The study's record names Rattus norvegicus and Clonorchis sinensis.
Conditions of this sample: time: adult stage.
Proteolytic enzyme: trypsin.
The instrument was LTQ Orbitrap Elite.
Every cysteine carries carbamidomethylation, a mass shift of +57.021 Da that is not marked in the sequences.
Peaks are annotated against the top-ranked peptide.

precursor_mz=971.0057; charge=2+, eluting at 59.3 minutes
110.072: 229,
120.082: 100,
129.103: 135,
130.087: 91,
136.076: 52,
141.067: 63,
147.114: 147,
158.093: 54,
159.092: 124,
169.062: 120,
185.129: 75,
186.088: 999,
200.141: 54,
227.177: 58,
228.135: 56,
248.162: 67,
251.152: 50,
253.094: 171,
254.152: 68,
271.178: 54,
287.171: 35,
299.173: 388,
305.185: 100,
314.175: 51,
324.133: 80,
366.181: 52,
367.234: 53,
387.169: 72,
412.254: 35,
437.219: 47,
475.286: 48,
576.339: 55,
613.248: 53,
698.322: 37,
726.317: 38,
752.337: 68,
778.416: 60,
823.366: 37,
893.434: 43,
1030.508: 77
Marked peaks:
- 147.114: y1 +K
- 248.162: y2 +T
- 305.185: y3 +G
- 475.286: y5 +GL
- 576.339: y6 +T
- 778.416: y8 +AM
- 1030.508: y10 +HD
- 186.088: b2 +AN
- 299.173: b3 +L
- 412.254: b4 +L
- 129.103: y1-H2O
- 130.087: y1-NH3
- 287.171: y3-H2O
- 169.062: b2-NH3
- 158.093: a2
- 271.178: a3
- 185.129: internal LA
- 200.141: internal NL-CO
- 227.177: internal LL
- 228.135: internal NL
- 251.152: internal LH
- 253.094: internal HD
- 314.175: internal LAE
- 324.133: internal HDA
- 366.181: internal LHD
- 387.169: internal AEW
- 437.219: internal LHDA
- 110.072: imm. H
- 159.092: imm. W
Match: ANLLAEWLHDAMTGLGTK
Assignment confidence: confident, 99%
Modifications: none
Formula: C86H137N23O26S
Theoretical neutral mass: 1939.9826 Da
Precursor mass error: +7.3 ppm
Bond coverage: 10 of 17
Measured neutral mass: 1939.997 Da
Order taken from the database: A1-N2, A5-L8, H9-D10, A11-M12, G14-L15